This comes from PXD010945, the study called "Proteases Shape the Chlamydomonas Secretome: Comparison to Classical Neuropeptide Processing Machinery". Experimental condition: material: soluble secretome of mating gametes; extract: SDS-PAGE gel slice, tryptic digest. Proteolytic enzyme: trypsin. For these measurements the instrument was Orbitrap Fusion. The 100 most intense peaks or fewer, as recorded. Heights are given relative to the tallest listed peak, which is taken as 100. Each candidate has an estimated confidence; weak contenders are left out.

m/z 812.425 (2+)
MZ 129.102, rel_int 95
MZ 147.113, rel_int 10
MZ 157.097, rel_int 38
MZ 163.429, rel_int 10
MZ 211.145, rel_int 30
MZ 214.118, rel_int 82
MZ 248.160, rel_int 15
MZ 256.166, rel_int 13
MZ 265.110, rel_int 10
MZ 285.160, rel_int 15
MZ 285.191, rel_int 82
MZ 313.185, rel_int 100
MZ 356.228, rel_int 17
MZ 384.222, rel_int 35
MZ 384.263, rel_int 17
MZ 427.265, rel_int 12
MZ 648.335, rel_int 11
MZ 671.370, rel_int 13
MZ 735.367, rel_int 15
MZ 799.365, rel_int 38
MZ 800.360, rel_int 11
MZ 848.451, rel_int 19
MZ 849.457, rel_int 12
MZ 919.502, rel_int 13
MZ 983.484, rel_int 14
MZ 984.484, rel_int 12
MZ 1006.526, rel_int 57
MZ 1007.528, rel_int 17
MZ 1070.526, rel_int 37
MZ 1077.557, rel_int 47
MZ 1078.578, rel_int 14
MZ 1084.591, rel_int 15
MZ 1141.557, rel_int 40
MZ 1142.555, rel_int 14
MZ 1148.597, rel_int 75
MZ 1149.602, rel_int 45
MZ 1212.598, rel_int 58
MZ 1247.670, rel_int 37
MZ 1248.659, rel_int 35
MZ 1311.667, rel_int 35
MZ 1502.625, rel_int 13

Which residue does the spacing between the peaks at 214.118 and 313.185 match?
The residue matching the gap of 99.067 is valine (V), residue mass 99.068.

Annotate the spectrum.
mz,ion
147.113,y1
248.160,y2
799.365,y7
983.484,y9
1070.526,y10
1141.557,y11
1212.598,y12
1311.667,y13
157.097,b2
214.118,b3
313.185,b4
648.335,y6-CH4SO
735.367,y7-CH4SO
848.451,y8-CH4SO
1006.526,y10-CH4SO
1077.557,y11-CH4SO
1148.597,y12-CH4SO
1247.670,y13-CH4SO
129.102,a2
285.191,a4
256.166,internal VGV
849.457,y8-CH4SO iso1
984.484,y9 iso1
1007.528,y10-CH4SO iso1
1142.555,y11 iso1
1149.602,y12-CH4SO iso1

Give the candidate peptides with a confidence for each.
GVGVVAASALSM(+15.99)GM(+15.99)LTK
Estimated probability: 99%
Competing matches: n/a

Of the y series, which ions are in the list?
y1, y2, y7, y9, y10, y11, y12 and y13.